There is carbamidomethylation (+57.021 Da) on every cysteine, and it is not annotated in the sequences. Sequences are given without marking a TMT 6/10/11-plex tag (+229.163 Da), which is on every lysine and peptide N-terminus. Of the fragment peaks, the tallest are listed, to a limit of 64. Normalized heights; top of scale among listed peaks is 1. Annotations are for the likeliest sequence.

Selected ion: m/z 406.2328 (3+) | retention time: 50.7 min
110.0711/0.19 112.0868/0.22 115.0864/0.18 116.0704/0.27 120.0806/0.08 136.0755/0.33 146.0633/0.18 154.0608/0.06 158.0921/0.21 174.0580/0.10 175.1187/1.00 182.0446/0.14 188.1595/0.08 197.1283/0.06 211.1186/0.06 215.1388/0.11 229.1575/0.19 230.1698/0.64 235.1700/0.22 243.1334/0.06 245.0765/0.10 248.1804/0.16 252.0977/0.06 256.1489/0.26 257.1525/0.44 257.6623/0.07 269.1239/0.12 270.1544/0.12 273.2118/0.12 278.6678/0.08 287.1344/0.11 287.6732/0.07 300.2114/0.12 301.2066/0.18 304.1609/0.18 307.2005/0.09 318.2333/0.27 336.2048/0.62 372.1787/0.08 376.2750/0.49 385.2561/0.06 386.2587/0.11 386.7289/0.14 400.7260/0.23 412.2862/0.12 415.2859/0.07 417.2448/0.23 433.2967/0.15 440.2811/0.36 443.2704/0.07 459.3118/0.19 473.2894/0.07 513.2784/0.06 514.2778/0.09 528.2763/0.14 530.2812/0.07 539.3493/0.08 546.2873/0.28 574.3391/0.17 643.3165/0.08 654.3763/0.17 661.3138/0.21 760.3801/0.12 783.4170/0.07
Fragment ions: 175.1187: y1+ +R, 304.1609: y2+ +E, 417.2448: y3+ +L, 546.2873: y4+ +E, 661.3138: y5+ +D, 760.3801: y6+ +V, 301.2066: b1+ +A, 229.1575: b2++ +R, 336.2048: b4++ +VD, 400.7260: b5++ +E, 158.0921: y1-NH3+, 287.1344: y2-NH3+, 528.2763: y4-H2O+, 372.1787: y6-NH3++, 440.2811: b2-NH3+, 539.3493: b3-NH3+, 654.3763: b4-NH3+, 783.4170: b5-NH3+, 513.2784: b7-NH3++, 273.2118: a1+, 215.1388: int(EL-CO), 243.1334: int(EL), 245.0765: int(DE), 112.0868: immonium R-NH3, 230.1698: whole tag
Possible identities: {"ARVDELER": "confident, 99%"}
Mods: only the fixed ones
Formula: C48[13C]4H90N15[15N]O17
Monoisotopic mass: 1215.6774 Da
Bond coverage: 7 of 7
Protein's organism: Homo sapiens

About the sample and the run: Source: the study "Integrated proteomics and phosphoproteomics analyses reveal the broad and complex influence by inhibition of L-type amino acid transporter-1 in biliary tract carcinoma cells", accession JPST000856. The sample was obtained from Homo sapiens. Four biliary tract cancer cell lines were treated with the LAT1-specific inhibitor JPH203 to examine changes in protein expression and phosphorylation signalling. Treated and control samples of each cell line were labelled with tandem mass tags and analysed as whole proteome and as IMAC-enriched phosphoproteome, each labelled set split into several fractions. Recorded for this sample: strain: KKU-213; material: biliary tract cancer cells; extract: whole proteome. The digestion used trypsin. Instrument | Q Exactive.